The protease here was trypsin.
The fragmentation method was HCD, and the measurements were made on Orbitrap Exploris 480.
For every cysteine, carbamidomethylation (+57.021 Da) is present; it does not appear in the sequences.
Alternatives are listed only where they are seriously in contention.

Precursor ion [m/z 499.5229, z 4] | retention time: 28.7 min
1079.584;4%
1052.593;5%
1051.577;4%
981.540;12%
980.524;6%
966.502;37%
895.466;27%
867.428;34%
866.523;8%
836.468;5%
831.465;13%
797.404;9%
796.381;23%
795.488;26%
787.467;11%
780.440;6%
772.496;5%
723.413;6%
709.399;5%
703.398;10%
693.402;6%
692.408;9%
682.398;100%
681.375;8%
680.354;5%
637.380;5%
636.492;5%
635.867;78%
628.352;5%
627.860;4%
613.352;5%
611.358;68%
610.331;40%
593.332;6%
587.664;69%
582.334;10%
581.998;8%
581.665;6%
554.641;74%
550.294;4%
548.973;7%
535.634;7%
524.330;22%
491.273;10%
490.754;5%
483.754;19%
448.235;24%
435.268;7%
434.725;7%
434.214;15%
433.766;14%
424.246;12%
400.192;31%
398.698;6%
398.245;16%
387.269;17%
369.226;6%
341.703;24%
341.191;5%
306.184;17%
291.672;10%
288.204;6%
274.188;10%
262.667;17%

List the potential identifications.
AYVGGRPELADALASHLVR
Confidence: near certain, 99%

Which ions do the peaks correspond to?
[(262.667, "y4++"), (274.188, "y2"), (306.184, "y5++"), (341.703, "y6++"), (387.269, "y3"), (398.245, "y7++"), (433.766, "y8++"), (491.273, "y9++"), (524.330, "y4"), (535.634, "y15+++"), (554.641, "y16+++"), (587.664, "y17+++"), (611.358, "y5"), (682.398, "y6"), (795.488, "y7"), (831.465, "y16++"), (866.523, "y8"), (981.540, "y9"), (1052.593, "y10")]
Probable co-eluting peptide: DRQPLIPERPIKDIFR (4+, m/z 499.04): b3 400.192, y3 435.268, b5 610.331, b6 723.413